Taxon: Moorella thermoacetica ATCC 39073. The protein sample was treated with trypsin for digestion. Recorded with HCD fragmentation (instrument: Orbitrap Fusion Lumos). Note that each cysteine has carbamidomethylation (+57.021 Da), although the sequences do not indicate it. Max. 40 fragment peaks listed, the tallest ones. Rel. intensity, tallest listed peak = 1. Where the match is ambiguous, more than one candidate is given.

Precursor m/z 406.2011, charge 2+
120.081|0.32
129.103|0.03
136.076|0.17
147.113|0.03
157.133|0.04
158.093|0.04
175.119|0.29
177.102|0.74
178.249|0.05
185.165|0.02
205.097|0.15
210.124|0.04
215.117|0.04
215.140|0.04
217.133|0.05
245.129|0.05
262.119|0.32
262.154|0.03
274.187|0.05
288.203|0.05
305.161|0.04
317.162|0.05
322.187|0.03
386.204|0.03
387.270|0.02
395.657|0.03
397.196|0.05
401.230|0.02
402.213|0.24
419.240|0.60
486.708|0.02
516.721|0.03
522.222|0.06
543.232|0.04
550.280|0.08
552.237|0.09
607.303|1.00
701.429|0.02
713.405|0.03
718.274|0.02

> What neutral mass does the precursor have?
(m/z − 1.00728) × 2 = 810.388 Da.

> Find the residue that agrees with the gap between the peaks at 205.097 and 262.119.
A gap of 57.022 fits glycine (G), residue mass 57.021.

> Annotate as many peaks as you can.
imm. F 120.081; y1-NH3+ 158.093; y1+ 175.119; a2+ 177.102; b2+ 205.097; internal PF-CO 217.133; internal PF 245.129; b3+ 262.119; y2-NH3+ 305.161; y2+ 322.187; parent-H2O++ 397.196; y3-H2O+ 401.230; y3-NH3+ 402.213; y3+ 419.240; y4+ 550.280; y5+ 607.303

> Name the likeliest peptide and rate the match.
1. GFGMPFR: confident

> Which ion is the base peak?
The ion y5+ gives the peak at m/z 607.303; it corresponds to the last 5 residues (GMPFR), charge 1+.

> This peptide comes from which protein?
Large ribosomal subunit protein uL5 (rplE, Q2RFQ9), residues 172 to 178 (other genes whose proteins hold it: 1).

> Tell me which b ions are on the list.
b2 and b3.